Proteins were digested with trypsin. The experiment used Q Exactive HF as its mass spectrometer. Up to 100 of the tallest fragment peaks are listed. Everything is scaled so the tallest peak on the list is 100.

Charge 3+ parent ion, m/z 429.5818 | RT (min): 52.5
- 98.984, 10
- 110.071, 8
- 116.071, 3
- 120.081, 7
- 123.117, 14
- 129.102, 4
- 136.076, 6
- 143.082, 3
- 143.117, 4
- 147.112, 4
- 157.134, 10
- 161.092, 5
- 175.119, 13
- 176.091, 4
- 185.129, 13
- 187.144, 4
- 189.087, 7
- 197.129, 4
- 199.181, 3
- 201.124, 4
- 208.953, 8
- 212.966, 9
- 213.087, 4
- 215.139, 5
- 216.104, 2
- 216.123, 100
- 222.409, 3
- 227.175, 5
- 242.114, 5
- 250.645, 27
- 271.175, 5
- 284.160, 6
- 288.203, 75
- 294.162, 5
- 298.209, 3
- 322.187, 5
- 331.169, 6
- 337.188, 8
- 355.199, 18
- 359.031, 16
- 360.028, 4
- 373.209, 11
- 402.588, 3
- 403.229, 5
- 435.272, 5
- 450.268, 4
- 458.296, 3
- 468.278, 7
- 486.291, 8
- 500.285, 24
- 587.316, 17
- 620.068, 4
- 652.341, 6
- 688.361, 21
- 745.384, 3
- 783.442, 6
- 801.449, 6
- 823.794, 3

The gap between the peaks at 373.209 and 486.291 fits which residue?
Gap of 113.082 observed, consistent with residue mass 113.084 for leucine or isoleucine (L/I).

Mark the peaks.
y1	175.12
y2	288.20
y3	403.23
y4	500.29
y4^2+	250.65
y5	587.32
y5^2+	294.16
y6	688.36
y7	801.45
b2	185.13
b4	373.21
b5	486.29
y2-17	271.18
y7-18	783.44
b4-18	355.20
b5-18	468.28
a2	157.13
a5	458.30
internal ST-28	161.09
internal TI-28	187.14
internal ST	189.09
internal TI-18	197.13
internal IL-28	199.18
internal PD	213.09
internal TI	215.14
internal IL	227.18

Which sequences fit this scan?
IASTILTSPDLR - confident, 99%